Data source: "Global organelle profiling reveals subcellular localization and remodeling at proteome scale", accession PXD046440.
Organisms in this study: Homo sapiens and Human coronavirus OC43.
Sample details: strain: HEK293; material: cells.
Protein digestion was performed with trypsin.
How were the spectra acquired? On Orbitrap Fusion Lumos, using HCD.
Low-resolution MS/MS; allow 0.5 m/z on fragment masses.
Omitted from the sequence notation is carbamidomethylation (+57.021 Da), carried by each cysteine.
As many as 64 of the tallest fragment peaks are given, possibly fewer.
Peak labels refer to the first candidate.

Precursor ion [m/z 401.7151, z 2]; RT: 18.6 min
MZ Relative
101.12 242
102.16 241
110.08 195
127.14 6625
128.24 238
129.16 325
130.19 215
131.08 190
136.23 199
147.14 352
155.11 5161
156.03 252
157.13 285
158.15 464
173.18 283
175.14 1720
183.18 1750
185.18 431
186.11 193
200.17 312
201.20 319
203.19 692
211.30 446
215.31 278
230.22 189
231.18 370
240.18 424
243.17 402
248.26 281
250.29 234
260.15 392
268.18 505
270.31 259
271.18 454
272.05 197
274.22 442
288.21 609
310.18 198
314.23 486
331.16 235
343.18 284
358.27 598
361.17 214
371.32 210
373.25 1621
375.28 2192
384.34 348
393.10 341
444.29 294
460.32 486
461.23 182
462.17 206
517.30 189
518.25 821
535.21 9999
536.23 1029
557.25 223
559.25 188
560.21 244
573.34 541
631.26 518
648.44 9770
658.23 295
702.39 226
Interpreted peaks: 535.21 is y4; 648.44 is y5; 127.14 is a2; 155.11 is b2; 375.28 is y3; 175.14 is y1; 373.25 is y6++; 536.23 is y4 isotope; 518.25 is y4-NH3; 288.21 is y2; 358.27 is y3-NH3; 268.18 is b3; 158.15 is y1-NH3; 271.18 is y2-NH3; 240.18 is a3; 157.13 is y1-H2O; 517.30 is y4-H2O
Proposed sequence: GPLCSLR (almost certain)
PTMs: only the fixed ones | Elemental formula: C33H59N11O10S | Monoisotopic mass: 801.4167 Da | Explained intensity: 73% | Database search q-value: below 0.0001 | Protein: Sentrin-specific protease 2 (SENP2, Q9HC62) | Residues: 280-286 | Precursor neutral mass: 801.416 Da | Residues whose order the peaks leave open: none